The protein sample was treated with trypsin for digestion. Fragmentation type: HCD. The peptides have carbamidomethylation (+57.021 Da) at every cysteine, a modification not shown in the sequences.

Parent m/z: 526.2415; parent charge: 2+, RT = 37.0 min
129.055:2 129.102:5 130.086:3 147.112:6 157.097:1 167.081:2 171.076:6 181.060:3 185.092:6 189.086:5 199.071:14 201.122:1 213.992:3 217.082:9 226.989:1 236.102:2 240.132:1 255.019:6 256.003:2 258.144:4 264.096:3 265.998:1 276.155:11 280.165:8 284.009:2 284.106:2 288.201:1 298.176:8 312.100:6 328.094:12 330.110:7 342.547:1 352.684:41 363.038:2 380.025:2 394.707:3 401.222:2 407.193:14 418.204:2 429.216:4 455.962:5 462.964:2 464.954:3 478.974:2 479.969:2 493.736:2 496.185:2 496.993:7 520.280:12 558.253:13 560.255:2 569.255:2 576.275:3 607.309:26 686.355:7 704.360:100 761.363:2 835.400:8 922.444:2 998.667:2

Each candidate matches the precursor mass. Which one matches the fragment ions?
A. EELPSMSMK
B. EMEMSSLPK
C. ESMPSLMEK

The peptide is ESMPSLMEK (C). b and y ions with a match: 2 for A, 2 for B and 11 for C.

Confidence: 99%
Marked peaks: y(1)-H2O 129.102 | y(1)-NH3 130.086 | y(1) 147.112 | PS-CO internal 157.097 | PS-H2O internal 167.081 | PS internal 185.092 | a(2) 189.086 | b(2)-H2O 199.071 | SL internal 201.122 | b(2) 217.082 | y(2)-H2O 258.144 | y(2) 276.155 | PSL-H2O internal 280.165 | PSL internal 298.176 | b(3)-H2O 330.110 | y(6)^2+ 352.684 | y(3) 407.193 | y(7)^2+ 418.204 | MPSL internal 429.216 | y(4) 520.280 | PSLME internal 558.253 | y(5) 607.309 | y(6)-H2O 686.355 | y(6) 704.360 | y(7) 835.400 | y(8) 922.444